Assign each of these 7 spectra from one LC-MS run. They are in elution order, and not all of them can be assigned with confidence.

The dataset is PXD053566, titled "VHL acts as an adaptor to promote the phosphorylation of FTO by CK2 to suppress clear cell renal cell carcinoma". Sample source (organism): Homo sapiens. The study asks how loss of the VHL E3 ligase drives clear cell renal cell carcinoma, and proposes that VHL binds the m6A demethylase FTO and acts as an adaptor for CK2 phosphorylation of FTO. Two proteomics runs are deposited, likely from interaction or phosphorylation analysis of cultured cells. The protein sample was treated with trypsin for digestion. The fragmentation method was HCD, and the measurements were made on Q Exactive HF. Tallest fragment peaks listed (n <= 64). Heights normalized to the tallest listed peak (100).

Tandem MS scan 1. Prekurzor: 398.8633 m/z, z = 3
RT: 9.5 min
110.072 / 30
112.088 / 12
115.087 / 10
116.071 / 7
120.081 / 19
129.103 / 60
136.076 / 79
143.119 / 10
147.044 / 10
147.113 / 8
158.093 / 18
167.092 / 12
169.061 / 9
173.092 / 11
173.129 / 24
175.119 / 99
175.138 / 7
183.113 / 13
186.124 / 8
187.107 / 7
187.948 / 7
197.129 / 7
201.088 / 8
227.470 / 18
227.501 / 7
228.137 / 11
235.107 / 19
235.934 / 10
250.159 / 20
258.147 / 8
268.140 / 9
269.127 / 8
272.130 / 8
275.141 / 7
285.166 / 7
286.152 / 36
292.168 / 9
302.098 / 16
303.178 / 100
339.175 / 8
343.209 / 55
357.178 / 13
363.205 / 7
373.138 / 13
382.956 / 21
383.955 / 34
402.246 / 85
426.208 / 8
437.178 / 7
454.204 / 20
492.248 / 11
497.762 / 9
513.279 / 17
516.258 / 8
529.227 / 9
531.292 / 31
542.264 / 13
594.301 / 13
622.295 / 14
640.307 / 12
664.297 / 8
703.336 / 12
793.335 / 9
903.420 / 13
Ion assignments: y1 +R = 175.119; y2 +Q = 303.178; y3 +V = 402.246; y4 +E = 531.292; y5 +D(cam) = 703.336; y7 +AE = 903.420; y8²⁺ +K = 516.258; b2 +YK = 292.168; b3 +A = 363.205; b4 +E = 492.248; b5 +D(cam) = 664.297; b6 +E = 793.335; y1-NH3 = 158.093; y2-H2O = 285.166; y2-NH3 = 286.152; y4-H2O = 513.279; b2-NH3 = 275.141; int AE-CO = 173.092; int AE = 201.088; int VQ = 228.137; int ED(cam) = 302.098; int EVQ = 357.178; int AED(cam) = 373.138; int D(cam)EVQ = 529.227; R-NH3 immonium = 112.088; Y immonium = 136.076
ID: YKAED(cam)EVQR, probability 0.75

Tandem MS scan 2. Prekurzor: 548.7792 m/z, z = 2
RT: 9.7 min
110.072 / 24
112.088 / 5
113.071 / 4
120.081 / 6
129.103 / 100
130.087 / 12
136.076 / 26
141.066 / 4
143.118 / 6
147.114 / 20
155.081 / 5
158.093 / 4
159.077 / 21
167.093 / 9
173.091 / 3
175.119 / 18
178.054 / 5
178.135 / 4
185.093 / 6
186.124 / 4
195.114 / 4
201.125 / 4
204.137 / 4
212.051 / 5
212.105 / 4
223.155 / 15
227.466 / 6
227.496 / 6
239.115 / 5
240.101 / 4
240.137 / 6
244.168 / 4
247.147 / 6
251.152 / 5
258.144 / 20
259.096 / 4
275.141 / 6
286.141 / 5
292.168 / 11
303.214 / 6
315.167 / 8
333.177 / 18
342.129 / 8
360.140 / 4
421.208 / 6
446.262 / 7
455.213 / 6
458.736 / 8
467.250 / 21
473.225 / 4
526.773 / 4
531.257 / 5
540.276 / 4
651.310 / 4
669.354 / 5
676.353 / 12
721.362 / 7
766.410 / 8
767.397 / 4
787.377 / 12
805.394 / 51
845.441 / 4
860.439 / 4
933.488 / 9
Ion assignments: y1 +K = 147.114; y2 +E(cam) = 333.177; y3 +I = 446.262; y5 +ET = 676.353; y6 +E = 805.394; y7 +K = 933.488; y7²⁺ = 467.250; b2 +YK = 292.168; b3 +E = 421.208; b5 +ET = 651.310; y1-H2O = 129.103; y1-NH3 = 130.087; y2-H2O = 315.167; y6-H2O = 787.377; y7-NH3²⁺ = 458.736; b2-NH3 = 275.141; parent-NH3²⁺ = 540.276; int EET-H2O = 342.129; int EET = 360.140; int EETI = 473.225; Y immonium = 136.076
ID: YKEETIE(cam)K, probability 0.75

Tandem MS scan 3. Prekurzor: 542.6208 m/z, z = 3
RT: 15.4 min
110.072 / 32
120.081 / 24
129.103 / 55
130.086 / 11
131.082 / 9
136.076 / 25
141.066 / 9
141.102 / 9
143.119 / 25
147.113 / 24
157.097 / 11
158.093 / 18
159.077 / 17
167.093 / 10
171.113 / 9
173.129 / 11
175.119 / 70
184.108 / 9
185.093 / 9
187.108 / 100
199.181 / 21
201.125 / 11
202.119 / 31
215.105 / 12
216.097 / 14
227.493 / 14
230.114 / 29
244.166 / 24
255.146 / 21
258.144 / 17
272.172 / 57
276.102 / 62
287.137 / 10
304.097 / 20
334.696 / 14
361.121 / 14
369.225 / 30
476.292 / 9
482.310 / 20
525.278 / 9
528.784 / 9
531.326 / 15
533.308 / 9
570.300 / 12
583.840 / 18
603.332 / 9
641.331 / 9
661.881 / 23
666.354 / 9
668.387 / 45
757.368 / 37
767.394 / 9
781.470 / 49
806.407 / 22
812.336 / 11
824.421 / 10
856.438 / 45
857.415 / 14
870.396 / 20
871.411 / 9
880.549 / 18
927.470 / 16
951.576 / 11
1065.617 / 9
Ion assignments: y1 +R = 175.119; y4 +EVK = 531.326; y5 +H = 668.387; y5²⁺ = 334.696; y6 +L = 781.470; y8 +AV = 951.576; y8²⁺ = 476.292; y9 +N = 1065.617; y9²⁺ = 533.308; y10²⁺ +T = 583.840; y12²⁺ +GV = 661.881; b2 +(carb)-ME = 304.097; b3 +G = 361.121; y1-NH3 = 158.093; a2 = 276.102; int GVT = 258.144; int TNA = 287.137; H immonium = 110.072
ID: (carb)-MEGVTNAVLHEVKR, probability 0.80

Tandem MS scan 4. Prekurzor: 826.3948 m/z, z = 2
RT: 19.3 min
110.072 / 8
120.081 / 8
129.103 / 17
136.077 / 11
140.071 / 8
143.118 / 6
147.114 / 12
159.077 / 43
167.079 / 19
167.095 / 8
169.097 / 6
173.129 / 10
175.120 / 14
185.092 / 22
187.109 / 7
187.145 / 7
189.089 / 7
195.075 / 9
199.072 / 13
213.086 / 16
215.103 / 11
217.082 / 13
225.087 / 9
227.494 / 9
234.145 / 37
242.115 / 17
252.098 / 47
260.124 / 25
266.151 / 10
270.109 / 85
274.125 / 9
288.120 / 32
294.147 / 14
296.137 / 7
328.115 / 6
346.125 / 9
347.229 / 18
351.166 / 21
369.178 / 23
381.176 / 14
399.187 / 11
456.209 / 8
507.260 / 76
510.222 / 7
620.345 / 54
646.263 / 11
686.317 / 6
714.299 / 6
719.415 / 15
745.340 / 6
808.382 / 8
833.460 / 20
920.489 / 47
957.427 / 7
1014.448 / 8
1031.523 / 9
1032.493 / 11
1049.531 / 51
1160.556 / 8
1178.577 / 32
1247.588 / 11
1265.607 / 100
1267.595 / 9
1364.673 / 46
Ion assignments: y1 +K = 147.114; y2 +S = 234.145; y3 +L = 347.229; y4 +C(cam) = 507.260; y5 +L = 620.345; y6 +V = 719.415; y7 +N = 833.460; y8 +S = 920.489; y9 +E = 1049.531; y10 +E = 1178.577; y11 +S = 1265.607; y12 +V = 1364.673; b2 +E(cam)T = 288.120; y1-H2O = 129.103; y9-H2O = 1031.523; y10-H2O = 1160.556; y11-H2O = 1247.588; b2-H2O = 270.109; b3-H2O = 369.178; b4-H2O = 456.209; b6-H2O = 714.299; b9-H2O = 1014.448; a1 = 159.077; a2 = 260.124; int VS-H2O = 169.097; int VS = 187.109; int SE-CO = 189.089; int SE-H2O = 199.072; int SE = 217.082; int LC(cam) = 274.125; int SEE-H2O = 328.115; int SEE = 346.125
ID: E(cam)TVSEESNVLC(cam)LSK, probability 0.40 or (cam)-ETVSEESNVLC(cam)LSK, probability 0.35

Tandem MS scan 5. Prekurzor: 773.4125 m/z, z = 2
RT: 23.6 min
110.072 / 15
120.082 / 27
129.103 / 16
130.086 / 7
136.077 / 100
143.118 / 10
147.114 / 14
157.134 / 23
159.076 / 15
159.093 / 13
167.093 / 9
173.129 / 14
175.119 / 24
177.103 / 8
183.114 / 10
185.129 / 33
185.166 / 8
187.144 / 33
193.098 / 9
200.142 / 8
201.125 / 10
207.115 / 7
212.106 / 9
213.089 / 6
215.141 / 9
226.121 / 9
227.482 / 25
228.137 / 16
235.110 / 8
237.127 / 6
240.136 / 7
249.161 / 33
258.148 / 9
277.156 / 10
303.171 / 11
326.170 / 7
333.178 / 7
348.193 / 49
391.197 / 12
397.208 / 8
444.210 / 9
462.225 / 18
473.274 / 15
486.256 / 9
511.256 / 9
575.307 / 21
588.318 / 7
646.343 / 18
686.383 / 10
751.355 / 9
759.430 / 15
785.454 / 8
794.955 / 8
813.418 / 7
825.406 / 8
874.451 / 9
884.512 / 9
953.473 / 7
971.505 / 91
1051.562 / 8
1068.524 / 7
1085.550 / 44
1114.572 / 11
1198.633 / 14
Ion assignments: y1 +K = 147.114; y2 +E(cam) = 333.178; y3 +E = 462.225; y4 +L = 575.307; y5 +A = 646.343; y6 +L = 759.430; y7 +D = 874.451; y8²⁺ +P = 486.256; y9 +N = 1085.550; y10 +I = 1198.633; b2 +LA = 185.129; b3 +Y = 348.193; y1-H2O = 129.103; y1-NH3 = 130.086; y3-H2O = 444.210; y9-NH3 = 1068.524; a2 = 157.134; int IN-CO = 200.142; int AY-CO = 207.115; int NP = 212.106; int PD = 213.089; int IN = 228.137; int AY = 235.110; int YI-CO = 249.161; int YI = 277.156; int PDL = 326.170; int YIN = 391.197; int PDLA = 397.208; Y immonium = 136.077
ID: LAYINPDLALEE(cam)K, probability 0.60 or LAYINPDLALE(cam)EK, probability 0.15

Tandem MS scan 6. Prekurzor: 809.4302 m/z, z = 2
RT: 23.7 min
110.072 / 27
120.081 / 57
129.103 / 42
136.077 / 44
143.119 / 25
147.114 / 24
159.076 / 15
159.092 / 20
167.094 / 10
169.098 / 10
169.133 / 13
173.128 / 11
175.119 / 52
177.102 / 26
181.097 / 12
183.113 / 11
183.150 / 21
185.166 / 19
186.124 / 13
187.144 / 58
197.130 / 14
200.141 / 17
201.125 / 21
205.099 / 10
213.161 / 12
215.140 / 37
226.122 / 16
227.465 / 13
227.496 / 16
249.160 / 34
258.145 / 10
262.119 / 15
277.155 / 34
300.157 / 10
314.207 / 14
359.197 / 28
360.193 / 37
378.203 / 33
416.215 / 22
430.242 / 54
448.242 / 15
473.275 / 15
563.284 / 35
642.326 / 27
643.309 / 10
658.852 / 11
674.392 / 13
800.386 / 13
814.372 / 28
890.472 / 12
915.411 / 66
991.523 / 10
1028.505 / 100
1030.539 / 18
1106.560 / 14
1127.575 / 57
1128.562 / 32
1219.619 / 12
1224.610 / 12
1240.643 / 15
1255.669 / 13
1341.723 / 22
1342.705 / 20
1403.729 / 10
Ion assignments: y1 +R = 175.119; y3 +PS = 359.197; y4 +A = 430.242; y6 +PD = 642.326; y7 +D(cam) = 814.372; y8 +T = 915.411; y9 +L = 1028.505; y10 +V = 1127.575; y11 +L = 1240.643; y12 +T = 1341.723; b2 +LY = 277.155; b3 +T = 378.203; b3-H2O = 360.193; b4-H2O = 473.275; a2 = 249.160; int AP = 169.098; int LV-CO = 185.166; int TL-CO = 187.144; int TL-H2O = 197.130; int LV = 213.161; int TL = 215.140; int TLV = 314.207; Y immonium = 136.077
ID: LYTLVLTD(cam)PDAPSR, probability 0.70

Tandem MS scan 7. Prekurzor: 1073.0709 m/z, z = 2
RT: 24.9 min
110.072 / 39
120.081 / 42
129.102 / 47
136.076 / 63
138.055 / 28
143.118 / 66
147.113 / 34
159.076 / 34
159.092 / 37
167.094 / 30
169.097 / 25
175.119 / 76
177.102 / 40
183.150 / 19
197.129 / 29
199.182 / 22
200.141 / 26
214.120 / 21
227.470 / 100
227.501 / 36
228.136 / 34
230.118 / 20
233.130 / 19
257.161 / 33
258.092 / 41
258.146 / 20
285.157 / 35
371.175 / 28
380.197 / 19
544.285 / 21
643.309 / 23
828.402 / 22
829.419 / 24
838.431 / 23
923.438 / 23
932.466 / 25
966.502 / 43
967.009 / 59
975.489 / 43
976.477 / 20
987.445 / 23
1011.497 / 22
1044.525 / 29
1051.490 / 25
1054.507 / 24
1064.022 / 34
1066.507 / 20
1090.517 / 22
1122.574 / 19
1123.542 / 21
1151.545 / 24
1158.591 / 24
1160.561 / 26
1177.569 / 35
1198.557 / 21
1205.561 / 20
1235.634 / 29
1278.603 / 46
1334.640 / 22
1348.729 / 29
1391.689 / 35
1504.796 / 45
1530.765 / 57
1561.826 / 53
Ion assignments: y1 +K = 147.113; y6 = 838.431; y7 +H = 975.489; y8 +F = 1122.574; y9 +L = 1235.634; y10 +I = 1348.729; y12 +GV = 1504.796; y13 +G = 1561.826; y16²⁺ +PC(cam)I = 966.502; b2 +VN = 214.120; y1-H2O = 129.102; y2-H2O = 257.161; y2-NH3 = 258.146; int IGG = 228.136; int PC(cam)I = 371.175; H immonium = 110.072; F immonium = 120.081; Y immonium = 136.076; y16²⁺+i = 967.009
ID: VNPC(cam)IGGVILFHE(cam)TLYQK, probability 0.35